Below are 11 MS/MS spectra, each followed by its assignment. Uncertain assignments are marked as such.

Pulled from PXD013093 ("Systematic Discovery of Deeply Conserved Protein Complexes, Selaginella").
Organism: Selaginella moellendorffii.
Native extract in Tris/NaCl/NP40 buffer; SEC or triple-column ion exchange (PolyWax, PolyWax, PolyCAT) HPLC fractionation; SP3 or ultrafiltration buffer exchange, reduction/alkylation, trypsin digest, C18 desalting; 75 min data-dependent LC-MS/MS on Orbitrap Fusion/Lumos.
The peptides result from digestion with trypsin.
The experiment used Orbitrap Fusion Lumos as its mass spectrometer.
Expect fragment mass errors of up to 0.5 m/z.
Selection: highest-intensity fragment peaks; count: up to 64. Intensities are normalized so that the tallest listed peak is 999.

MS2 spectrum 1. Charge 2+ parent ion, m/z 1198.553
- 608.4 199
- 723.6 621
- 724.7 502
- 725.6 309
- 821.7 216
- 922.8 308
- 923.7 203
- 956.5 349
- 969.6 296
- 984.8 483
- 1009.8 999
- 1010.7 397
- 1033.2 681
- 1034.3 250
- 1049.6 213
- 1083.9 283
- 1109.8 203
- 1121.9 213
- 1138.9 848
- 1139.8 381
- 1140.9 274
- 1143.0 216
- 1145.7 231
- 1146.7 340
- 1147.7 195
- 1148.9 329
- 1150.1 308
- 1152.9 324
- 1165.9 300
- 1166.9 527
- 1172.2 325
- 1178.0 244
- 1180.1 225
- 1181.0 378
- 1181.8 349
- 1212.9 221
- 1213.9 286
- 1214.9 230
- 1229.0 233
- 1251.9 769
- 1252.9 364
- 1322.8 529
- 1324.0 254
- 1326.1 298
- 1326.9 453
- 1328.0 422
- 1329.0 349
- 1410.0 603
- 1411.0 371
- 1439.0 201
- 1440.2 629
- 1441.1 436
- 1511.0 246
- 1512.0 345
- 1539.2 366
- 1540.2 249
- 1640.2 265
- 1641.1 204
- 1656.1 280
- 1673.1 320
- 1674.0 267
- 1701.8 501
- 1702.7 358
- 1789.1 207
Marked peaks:
608.4: y5+
821.7: y7+
922.8: y8+
1009.8: y9+
1138.9: y10+
1251.9: y11+
1322.8: y12+
1410.0: y13+
1511.0: y14+
1640.2: y15+
1145.7: b10+
1789.1: b16+
969.6: b8-H2O+
923.7: y8+ M+1
1010.7: y9+ M+1
1139.8: y10+ M+1
1252.9: y11+ M+1
1324.0: y12+ M+1
1411.0: y13+ M+1
1641.1: y15+ M+1
Sequences that fit: {"EGLYFM[Oxidation]ETSALESTNVENAFK": "confident, 99%"}
Molecular formula: C105H158N24O38S
Intensity explained: 35%
Protein: Rab family GTPase (Rab11;A1b-1, D8RE14)

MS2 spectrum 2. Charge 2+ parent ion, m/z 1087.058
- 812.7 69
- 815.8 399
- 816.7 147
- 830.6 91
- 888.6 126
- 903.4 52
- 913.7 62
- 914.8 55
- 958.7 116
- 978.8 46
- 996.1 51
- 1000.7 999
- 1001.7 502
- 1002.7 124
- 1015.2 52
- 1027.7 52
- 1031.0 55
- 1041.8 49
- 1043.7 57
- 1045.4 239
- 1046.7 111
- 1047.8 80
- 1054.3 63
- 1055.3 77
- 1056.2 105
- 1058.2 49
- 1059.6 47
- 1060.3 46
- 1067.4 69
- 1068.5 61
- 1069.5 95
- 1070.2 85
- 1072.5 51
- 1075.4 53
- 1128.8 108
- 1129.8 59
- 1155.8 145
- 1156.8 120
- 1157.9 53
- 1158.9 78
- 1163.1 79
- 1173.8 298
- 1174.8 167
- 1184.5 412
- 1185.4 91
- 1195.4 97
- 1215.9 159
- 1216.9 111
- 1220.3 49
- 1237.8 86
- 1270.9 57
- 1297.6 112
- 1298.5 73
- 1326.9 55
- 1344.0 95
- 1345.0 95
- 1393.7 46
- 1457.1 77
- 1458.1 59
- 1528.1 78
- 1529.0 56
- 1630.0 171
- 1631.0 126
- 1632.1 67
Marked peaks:
1000.7: y10+
1128.8: y11+
1215.9: y12+
1344.0: y13+
1457.1: y14+
1528.1: y15+
830.6: b9+
958.7: b10+
1173.8: b12+
1270.9: b13+
1326.9: y13-NH3+
812.7: b9-H2O+
1027.7: b11-H2O+
1155.8: b12-H2O+
1001.7: y10+ M+1
1129.8: y11+ M+1
1174.8: b12+ M+1
1216.9: y12+ M+1
1345.0: y13+ M+1
1458.1: y14+ M+1
1529.0: y15+ M+1
Sequences that fit: {"GGGPTYLAIQSQPPGSVMGSLR": "probable, 90%"}
Molecular formula: C94H153N27O30S
Intensity explained: 45%

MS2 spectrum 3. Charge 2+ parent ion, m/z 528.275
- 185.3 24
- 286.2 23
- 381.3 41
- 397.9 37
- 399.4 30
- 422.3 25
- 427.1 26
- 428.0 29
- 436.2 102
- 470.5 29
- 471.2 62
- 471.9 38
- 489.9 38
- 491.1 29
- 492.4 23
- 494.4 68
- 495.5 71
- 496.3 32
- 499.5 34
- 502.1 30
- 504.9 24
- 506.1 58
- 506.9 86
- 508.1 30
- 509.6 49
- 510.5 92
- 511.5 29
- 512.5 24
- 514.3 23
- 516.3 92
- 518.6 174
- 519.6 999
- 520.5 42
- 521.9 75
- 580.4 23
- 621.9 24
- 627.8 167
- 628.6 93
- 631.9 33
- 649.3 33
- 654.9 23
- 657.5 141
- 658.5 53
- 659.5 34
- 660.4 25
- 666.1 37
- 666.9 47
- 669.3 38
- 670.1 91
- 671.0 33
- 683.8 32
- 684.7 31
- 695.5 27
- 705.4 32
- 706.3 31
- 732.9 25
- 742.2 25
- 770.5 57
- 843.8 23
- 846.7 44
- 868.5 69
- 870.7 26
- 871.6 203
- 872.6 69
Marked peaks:
494.4: y4+
657.5: y5+
770.5: y6+
871.6: y7+
436.2: y7++
185.3: b2+
286.2: b3+
399.4: b4+
381.3: b4-H2O+
519.6: parent-H2O++
658.5: y5+ M+1
872.6: y7+ M+1
Sequences that fit: {"ALTIYEAM[Oxidation]K": "probable, 95%"}
Molecular formula: C47H78N10O15S
Intensity explained: 43%

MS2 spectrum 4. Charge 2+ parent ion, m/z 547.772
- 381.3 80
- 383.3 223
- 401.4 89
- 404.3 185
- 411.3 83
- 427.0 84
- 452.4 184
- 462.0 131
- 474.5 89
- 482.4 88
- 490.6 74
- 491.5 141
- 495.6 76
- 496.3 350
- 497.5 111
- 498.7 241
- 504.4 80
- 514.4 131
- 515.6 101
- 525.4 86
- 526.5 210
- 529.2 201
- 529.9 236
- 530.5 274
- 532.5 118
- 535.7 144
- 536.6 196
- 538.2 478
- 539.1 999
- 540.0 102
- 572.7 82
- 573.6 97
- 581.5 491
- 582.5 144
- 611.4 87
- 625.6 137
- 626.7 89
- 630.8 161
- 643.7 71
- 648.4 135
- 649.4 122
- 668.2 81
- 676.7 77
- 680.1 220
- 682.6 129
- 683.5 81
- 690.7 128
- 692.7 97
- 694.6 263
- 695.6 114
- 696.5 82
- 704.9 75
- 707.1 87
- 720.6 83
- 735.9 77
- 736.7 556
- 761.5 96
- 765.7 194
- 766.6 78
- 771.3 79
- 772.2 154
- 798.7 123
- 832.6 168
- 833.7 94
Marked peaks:
381.3: y3+
452.4: y4+
581.5: y5+
694.6: y6+
765.7: y7+
401.4: b4+
514.4: b5+
676.7: y6-H2O+
496.3: b5-H2O+
383.3: b4-H2O+ or y7++
539.1: parent-H2O++
497.5: b5-H2O+ M+1
582.5: y5+ M+1
695.6: y6+ M+1
766.6: y7+ M+1
Sequences that fit: {"EAEALEASFK": "confident, 98%"}
Molecular formula: C48H75N11O18
Intensity explained: 34%

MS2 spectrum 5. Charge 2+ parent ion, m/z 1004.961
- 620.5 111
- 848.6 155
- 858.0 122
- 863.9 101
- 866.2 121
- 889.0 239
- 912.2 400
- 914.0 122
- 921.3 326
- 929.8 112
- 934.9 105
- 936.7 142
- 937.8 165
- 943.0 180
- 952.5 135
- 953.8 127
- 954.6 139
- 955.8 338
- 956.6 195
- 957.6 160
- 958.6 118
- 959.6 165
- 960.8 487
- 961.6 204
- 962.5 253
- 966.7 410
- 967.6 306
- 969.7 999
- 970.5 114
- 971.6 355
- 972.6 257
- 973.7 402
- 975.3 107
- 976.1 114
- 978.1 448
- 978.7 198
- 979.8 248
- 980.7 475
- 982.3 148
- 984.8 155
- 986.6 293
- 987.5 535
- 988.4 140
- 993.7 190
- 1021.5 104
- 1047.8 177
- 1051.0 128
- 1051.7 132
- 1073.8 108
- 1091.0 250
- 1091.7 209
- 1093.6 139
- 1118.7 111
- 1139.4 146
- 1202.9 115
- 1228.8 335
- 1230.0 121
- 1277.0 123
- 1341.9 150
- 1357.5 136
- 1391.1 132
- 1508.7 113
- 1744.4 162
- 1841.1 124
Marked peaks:
620.5: y5+
848.6: y7+
962.5: y8+
1091.7: y9+
1228.8: y10+
1341.9: y11+
1841.1: y16+
921.3: y16++
969.7: y17++
1047.8: b10+
912.2: y16-H2O++
1230.0: y10+ M+1
Sequences that fit: {"APPASEDIHENVEEEQSK": "probable, 90%"}
Molecular formula: C83H129N23O35
Intensity explained: 25%

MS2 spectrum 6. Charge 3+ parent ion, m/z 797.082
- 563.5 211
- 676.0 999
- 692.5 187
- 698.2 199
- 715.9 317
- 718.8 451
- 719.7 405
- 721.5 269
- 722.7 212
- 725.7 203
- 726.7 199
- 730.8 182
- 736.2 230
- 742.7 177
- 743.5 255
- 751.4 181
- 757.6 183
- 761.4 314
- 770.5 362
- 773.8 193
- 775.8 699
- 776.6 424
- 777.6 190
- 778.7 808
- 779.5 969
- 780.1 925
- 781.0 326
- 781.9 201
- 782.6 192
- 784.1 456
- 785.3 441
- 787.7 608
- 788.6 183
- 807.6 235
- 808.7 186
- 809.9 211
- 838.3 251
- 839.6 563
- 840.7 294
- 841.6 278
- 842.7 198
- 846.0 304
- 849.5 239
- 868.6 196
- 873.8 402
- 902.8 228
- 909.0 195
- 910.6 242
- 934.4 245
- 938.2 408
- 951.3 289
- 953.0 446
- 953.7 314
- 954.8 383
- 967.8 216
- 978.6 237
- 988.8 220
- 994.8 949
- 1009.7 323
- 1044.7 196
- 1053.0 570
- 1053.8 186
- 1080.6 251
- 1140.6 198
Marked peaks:
563.5: y5+
839.6: y7+
718.8: y13++
994.8: y18++
775.8: b14++
849.5: b15++
840.7: y7+ M+1
Sequences that fit: {"RDEDLLVLPTDAVLFEDPGFK": "probable, 90%"}
Molecular formula: C109H169N25O35
Intensity explained: 16%

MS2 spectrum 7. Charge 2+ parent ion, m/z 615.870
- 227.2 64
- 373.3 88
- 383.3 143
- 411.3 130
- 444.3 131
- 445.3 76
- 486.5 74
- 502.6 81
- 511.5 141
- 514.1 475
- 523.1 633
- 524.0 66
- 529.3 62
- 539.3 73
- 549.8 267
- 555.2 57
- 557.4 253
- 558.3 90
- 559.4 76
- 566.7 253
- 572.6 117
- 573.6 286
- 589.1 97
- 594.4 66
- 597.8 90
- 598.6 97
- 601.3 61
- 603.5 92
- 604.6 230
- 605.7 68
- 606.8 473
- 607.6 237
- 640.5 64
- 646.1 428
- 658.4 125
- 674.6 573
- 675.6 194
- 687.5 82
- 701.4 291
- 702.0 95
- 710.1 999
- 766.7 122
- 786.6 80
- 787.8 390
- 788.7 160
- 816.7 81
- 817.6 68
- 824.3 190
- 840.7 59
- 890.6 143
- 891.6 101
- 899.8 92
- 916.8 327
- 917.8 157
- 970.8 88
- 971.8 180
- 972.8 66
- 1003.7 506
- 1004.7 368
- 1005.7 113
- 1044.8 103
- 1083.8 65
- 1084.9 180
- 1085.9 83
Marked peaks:
373.3: y3+
486.5: y4+
573.6: y5+
674.6: y6+
787.8: y7+
916.8: y8+
1044.8: y9+
523.1: y9++
566.7: y10++
444.3: b4+
557.4: b5+
658.4: b6+
971.8: b9+
1084.9: b10+
899.8: y8-NH3+
514.1: y9-H2O++
640.5: b6-H2O+
840.7: b8-H2O+
606.8: parent-H2O++
558.3: b5+ M+1
675.6: y6+ M+1
788.7: y7+ M+1
917.8: y8+ M+1
972.8: b9+ M+1
1085.9: b10+ M+1
Sequences that fit: {"VSQEITSLLIK": "confident, 99%"}
Molecular formula: C55H99N13O18
Intensity explained: 47%

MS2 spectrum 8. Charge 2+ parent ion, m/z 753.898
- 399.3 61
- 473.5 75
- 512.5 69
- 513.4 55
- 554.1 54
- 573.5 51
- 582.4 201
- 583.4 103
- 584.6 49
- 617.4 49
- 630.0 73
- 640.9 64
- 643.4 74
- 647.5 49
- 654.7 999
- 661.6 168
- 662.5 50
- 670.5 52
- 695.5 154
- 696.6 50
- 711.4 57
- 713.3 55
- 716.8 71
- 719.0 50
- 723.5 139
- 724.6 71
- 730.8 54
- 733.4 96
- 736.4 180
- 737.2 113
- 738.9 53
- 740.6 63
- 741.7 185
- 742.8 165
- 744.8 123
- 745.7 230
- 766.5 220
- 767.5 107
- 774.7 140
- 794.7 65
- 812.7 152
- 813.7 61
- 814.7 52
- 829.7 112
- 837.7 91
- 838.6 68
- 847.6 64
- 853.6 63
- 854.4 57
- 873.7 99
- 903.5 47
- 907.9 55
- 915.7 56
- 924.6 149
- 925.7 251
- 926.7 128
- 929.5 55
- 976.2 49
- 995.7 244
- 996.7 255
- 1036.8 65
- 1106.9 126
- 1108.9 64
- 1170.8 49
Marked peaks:
582.4: y4+
695.5: y5+
766.5: y6+
837.7: y7+
924.6: y8+
995.7: y9+
512.5: b5+
670.5: b7+
741.7: b8+
812.7: b9+
925.7: b10+
723.5: b8-H2O+
794.7: b9-H2O+
696.6: y5+ M+1
724.6: b8-H2O+ M+1
767.5: y6+ M+1
813.7: b9+ M+1
926.7: b10+ M+1
Sequences that fit: {"EVVAIASAALDEYR": "probable, 90%"}
Molecular formula: C66H107N17O23
Intensity explained: 33%

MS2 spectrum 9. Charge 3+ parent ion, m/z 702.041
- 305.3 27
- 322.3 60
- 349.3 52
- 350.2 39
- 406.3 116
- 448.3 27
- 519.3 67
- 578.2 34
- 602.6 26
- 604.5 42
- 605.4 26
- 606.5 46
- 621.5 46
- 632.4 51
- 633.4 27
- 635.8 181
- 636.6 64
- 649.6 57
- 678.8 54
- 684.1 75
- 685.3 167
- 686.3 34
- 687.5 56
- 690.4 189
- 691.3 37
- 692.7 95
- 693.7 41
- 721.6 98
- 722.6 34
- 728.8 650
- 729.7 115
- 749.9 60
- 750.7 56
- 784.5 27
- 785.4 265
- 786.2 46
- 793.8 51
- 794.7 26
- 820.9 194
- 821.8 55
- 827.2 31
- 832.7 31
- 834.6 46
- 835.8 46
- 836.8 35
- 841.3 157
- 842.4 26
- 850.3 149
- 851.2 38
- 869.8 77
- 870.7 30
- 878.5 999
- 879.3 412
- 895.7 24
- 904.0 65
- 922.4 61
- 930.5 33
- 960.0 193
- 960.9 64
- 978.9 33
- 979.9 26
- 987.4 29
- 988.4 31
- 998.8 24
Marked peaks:
635.8: y11++
685.3: y12++
728.8: y13++
785.4: y14++
820.9: y15++
878.5: y16++
960.0: y17++
Sequences that fit: {"WYDAISVDRPILQELASK": "confident, 99%"}
Molecular formula: C96H150N24O29
Intensity explained: 44%

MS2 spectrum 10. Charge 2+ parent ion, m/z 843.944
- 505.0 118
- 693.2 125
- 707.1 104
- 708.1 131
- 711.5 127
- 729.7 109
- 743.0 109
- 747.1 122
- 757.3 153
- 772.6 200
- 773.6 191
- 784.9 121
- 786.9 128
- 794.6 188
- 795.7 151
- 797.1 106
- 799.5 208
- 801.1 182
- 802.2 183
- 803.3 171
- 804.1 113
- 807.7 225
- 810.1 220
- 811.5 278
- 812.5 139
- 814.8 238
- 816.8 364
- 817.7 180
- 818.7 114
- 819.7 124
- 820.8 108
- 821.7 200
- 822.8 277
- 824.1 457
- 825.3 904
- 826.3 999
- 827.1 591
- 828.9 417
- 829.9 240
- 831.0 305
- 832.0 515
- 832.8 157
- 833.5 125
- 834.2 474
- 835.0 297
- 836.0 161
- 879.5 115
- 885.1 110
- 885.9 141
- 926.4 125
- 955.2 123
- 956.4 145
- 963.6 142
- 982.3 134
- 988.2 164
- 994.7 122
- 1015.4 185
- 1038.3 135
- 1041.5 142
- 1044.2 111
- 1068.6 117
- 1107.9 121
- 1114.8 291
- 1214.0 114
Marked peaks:
772.6: y8+
1114.8: y11+
Sequences that fit: {"STTLAVDNLNGAQVAGR": "possible, 50%"}

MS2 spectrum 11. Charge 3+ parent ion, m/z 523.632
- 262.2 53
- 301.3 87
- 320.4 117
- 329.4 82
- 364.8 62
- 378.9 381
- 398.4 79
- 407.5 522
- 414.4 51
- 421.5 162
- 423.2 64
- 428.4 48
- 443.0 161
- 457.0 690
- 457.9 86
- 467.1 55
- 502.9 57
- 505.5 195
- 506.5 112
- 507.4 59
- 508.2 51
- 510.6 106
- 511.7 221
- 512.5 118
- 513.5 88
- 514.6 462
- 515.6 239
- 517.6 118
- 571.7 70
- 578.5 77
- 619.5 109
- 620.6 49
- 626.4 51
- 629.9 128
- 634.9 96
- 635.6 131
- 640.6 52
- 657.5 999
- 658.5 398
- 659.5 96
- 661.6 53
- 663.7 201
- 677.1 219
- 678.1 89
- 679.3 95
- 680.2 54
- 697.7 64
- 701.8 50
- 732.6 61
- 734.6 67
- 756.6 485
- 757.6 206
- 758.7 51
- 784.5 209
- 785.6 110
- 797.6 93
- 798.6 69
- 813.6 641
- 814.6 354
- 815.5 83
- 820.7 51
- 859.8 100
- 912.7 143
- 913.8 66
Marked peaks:
301.3: y3+
414.4: y4+
657.5: y6+
571.7: y11++
428.4: b3+
578.5: b10++
634.9: b11++
663.7: b12++
329.4: b5++ or y6++
378.9: y7++ or b6++
407.5: y8++ or b7++
457.0: y9++ or b8++
756.6: y7+ or b6+
813.6: y8+ or b7+
912.7: y9+ or b8+
658.5: y6+ M+1
Sequences that fit: {"KWITQVGVENIGPK": "probable, 95%"}
Molecular formula: C72H117N19O20
Intensity explained: 48%